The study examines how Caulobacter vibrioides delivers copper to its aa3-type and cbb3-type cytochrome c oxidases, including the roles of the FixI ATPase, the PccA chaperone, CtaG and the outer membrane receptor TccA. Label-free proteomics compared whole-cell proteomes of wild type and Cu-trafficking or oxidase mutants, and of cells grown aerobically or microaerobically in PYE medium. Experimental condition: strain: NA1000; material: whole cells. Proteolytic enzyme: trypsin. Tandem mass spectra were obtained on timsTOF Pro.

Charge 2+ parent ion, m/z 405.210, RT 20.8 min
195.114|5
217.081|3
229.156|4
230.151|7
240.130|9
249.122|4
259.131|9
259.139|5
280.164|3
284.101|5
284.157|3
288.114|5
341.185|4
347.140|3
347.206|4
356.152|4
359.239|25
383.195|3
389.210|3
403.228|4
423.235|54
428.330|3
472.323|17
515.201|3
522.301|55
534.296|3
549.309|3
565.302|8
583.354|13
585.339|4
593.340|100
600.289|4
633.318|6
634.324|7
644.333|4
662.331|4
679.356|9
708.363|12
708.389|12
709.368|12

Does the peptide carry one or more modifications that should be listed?
Negative.

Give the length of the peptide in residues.
Residues: 7.

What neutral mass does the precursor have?
Computed: 808.405 Da. Method: (m/z − 1.00728) × 2.

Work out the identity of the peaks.
423.235 y3 +FTR | 522.301 y4 +V | 593.340 y5 +A | 708.363 y6 +D | 217.081 b2 +TD | 288.114 b3 +A | 259.139 y2-17 | 249.122 int(FT)

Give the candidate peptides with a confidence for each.
TDAVFTR, 98%

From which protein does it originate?
Lipoprotein (CCNA_03167, A0A0H3CCJ3), residues 236 to 242 (not unique: other genes encoding it, 1).

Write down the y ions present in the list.
y3, y4, y5 and y6.

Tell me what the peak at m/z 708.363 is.
The peak at m/z 708.363 is the ion y6, which here means the last 6 residues (DAVFTR), charge 1+.